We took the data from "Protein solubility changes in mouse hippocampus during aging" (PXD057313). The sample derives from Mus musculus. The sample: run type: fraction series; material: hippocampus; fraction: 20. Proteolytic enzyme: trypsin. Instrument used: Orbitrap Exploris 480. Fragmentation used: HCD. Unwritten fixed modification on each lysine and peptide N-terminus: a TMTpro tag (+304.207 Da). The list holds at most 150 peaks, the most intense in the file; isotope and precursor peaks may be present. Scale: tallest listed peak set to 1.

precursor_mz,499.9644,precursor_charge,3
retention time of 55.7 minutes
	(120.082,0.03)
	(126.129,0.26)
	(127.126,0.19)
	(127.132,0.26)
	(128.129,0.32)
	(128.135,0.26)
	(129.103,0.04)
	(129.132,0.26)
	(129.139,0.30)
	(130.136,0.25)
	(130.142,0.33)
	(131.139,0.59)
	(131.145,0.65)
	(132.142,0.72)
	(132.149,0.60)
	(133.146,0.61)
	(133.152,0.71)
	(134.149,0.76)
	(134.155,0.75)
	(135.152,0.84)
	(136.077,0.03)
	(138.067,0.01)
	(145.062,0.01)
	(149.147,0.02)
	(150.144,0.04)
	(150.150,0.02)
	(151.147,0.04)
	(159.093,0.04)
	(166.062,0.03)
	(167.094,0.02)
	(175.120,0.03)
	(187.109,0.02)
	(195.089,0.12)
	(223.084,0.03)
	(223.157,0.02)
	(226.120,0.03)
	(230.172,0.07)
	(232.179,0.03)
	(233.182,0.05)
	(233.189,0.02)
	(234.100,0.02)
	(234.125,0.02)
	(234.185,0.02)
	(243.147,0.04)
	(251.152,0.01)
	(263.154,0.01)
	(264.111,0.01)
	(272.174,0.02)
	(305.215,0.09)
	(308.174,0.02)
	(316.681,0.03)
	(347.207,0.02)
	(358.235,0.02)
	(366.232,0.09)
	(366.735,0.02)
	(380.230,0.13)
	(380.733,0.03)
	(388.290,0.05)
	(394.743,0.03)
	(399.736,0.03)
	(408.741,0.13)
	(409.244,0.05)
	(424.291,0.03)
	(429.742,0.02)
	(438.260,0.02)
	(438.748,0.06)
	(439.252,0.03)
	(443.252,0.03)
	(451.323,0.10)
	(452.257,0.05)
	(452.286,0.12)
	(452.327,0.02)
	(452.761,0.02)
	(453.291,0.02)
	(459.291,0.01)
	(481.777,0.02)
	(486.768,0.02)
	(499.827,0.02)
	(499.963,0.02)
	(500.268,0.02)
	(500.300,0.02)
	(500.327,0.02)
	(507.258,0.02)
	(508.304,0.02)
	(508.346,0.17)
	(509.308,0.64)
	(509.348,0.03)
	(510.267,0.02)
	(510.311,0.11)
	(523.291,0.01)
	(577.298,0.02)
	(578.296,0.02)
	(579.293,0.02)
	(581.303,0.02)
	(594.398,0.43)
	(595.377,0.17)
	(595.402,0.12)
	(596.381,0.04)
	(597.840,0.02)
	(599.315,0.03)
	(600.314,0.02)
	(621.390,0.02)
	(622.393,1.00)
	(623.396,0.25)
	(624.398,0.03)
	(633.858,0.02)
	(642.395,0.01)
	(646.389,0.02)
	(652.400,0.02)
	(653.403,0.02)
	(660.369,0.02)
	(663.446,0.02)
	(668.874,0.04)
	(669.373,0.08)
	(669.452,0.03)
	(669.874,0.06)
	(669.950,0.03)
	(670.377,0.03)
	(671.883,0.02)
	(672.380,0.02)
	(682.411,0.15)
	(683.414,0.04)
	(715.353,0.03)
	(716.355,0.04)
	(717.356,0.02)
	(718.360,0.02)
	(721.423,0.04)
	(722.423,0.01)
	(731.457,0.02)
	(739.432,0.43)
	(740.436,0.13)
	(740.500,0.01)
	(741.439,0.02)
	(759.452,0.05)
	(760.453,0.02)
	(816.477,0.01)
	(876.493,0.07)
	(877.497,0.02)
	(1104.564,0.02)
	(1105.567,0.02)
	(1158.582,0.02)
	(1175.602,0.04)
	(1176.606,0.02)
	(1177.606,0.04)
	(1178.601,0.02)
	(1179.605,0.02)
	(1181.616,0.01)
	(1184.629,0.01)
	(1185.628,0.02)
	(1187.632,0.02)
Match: FGLHGSSGK
Match probability: 0.99
Precursor error: +7.8 ppm | Intensity explained: 87% | Backbone bonds with an ion: 8 of 8 | Protein: Exocyst complex component 1 (Exoc1, Q5PPR2) | Residues: 443-451 | Taxon: Mus musculus | Order not shown by the fragments: none
Fragment matches: 120.082 is imm(F), 126.129 is tag reporter, 127.126 is tag reporter, 127.132 is tag reporter, 128.129 is tag reporter, 128.135 is tag reporter, 129.132 is tag reporter, 129.139 is tag reporter, 130.136 is tag reporter, 130.142 is tag reporter, 131.139 is tag reporter, 131.145 is tag reporter, 132.142 is tag reporter, 132.149 is tag reporter, 133.146 is tag reporter, 133.152 is tag reporter, 134.149 is tag reporter, 134.155 is tag reporter, 135.152 is tag reporter, 145.062 is int GS, 167.094 is int HG-CO, 195.089 is int HG, 223.157 is int LH-CO, 251.152 is int LH, 305.215 is cleaved tag, 308.174 is int GLH, 380.230 is b4^2, 380.733 is b4^2 isotope, 399.736 is b5-H2O^2, 408.741 is b5^2, 409.244 is b5^2 isotope, 424.291 is a1, 429.742 is y6-H2O^2, 438.748 is y6^2, 439.252 is y6^2 isotope, 443.252 is b6-H2O^2, 451.323 is y1, 452.257 is b6^2, 452.286 is b1, 452.327 is y1 isotope, 452.761 is b6^2 isotope, 453.291 is b1 isotope, 486.768 is b7-H2O^2, 499.963 is prec^3, 500.300 is prec^3 isotope, 508.346 is y2, 509.308 is b2, 509.348 is y2 isotope, 510.311 is b2 isotope, 594.398 is a3, 595.377 is y3, 595.402 is a3 isotope, 596.381 is y3 isotope, 622.393 is b3, 623.396 is b3 isotope, 624.398 is b3 2nd isotope, 682.411 is y4, 683.414 is y4 isotope, 721.423 is y5-H2O, 722.423 is y5-H2O isotope, 731.457 is a4, 739.432 is y5, 740.436 is y5 isotope, 741.439 is y5 2nd isotope, 759.452 is b4, 760.453 is b4 isotope, 816.477 is b5, 876.493 is y6, 877.497 is y6 isotope